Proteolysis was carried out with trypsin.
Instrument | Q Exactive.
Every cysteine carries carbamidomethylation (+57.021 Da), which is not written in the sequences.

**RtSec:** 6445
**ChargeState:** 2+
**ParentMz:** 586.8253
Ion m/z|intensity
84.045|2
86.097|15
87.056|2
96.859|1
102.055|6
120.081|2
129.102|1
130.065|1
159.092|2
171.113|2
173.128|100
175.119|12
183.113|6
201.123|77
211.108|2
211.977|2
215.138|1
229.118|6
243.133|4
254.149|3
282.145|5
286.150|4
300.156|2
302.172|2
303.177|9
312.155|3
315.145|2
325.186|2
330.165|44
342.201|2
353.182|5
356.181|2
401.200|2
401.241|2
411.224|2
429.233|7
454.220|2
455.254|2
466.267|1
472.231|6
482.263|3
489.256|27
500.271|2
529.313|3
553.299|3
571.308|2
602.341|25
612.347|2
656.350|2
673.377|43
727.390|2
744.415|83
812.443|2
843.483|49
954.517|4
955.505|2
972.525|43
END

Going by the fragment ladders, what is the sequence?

The uncharged mass of the precursor at m/z 586.8253 (2+) is 1171.636 Da.

y series | from C-terminus | start H2O + H+ (19.018):
y1 175.119: +156.101 = R
y2 303.177: +128.058 = Q
y3 489.256: +186.079 = W
y4 602.341: +113.085 = L/I
y5 673.377: +71.036 = A
y6 744.415: +71.038 = A
y7 843.483: +99.068 = V
y8 972.525: +129.042 = E
Beyond the last y ion, up to the whole peptide (MH+): 200.12 = possibly L/I + S, or T + V (order not shown)

b ladder from the N-terminus, baseline proton = 1.007:
b2 201.123: +200.116 = possibly L/I + S, or T + V (order not shown)
b3 330.165: +129.042 = E
b4 429.233: +99.068 = V
b5 500.271: +71.038 = A
b6 571.308: +71.037 = A

Together the steps give (200.116 Da)EVAALWQR, with each open stretch written as its mass. Each L may be isoleucine.

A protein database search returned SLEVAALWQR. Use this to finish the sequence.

Gap 200.116 -> SL (200.116)
Total: 1171.635 Da calculated, 1171.636 Da from the precursor.

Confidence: confident
Assigned peaks:
mz,ion
175.119,y1
303.177,y2
489.256,y3
602.341,y4
673.377,y5
744.415,y6
843.483,y7
972.525,y8
201.123,b2
330.165,b3
429.233,b4
500.271,b5
571.308,b6
286.150,y2-NH3
472.231,y3-NH3
656.350,y5-NH3
727.390,y6-NH3
954.517,y8-H2O
955.505,y8-NH3
183.113,b2-H2O
312.155,b3-H2O
411.224,b4-H2O
482.263,b5-H2O
553.299,b6-H2O
173.128,a2
302.172,a3
401.241,a4
171.113,internal-VA
211.108,internal-EV-H2O
215.138,internal-LE-CO
229.118,internal-EV
243.133,internal-LE
282.145,internal-EVA-H2O
300.156,internal-EVA
315.145,internal-WQ
342.201,internal-LEV
84.045,immonium E-H2O
86.097,immonium L/I
102.055,immonium E
159.092,immonium W